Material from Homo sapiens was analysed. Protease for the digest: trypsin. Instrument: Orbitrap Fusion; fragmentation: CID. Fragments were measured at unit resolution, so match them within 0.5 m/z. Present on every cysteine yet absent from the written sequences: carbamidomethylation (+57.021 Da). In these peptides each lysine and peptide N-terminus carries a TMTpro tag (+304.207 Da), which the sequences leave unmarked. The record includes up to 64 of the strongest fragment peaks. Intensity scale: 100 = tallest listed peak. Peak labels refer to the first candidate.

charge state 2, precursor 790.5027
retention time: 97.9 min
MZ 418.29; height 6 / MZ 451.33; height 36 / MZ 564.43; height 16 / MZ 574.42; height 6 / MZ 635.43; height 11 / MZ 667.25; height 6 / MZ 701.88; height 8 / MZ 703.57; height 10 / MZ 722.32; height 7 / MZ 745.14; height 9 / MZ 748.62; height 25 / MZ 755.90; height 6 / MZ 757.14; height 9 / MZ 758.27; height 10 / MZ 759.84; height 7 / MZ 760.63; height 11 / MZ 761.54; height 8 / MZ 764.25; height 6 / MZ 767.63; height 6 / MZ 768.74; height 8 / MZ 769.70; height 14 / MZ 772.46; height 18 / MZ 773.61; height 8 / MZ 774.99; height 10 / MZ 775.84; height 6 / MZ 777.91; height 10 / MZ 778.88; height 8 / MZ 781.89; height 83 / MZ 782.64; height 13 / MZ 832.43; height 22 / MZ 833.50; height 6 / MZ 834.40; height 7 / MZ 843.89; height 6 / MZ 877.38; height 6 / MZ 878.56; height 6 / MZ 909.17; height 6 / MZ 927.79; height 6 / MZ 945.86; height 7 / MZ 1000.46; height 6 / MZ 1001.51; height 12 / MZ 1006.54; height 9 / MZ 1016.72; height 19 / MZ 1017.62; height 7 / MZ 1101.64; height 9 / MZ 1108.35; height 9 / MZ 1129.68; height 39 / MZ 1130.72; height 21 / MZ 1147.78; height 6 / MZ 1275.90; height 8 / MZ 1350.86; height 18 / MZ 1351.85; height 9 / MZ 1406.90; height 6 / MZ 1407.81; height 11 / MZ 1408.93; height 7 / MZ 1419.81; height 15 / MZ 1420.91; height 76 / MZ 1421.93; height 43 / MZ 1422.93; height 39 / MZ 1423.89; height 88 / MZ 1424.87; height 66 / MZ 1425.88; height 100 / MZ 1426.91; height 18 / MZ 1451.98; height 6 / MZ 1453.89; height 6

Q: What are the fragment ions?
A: 451.33 is y1 +K, 564.43 is y2 +I, 635.43 is y3 +A, 748.62 is y4 +L, 1006.54 is y6 +EE, 418.29 is b1 +L, 574.42 is b2 +R, 703.57 is b3 +E, 832.43 is b4 +E, 1016.72 is b6 +LA, 1129.68 is b7 +I, 781.89 is p-18^2, 833.50 is b4 iso1, 1017.62 is b6 iso1, 1130.72 is b7 iso1

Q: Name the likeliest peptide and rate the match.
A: LREELAIK
Assignment confidence: very high, 99%

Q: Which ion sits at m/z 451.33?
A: m/z 451.33 is assigned as y1, that is, the last residue (K), charge 1+.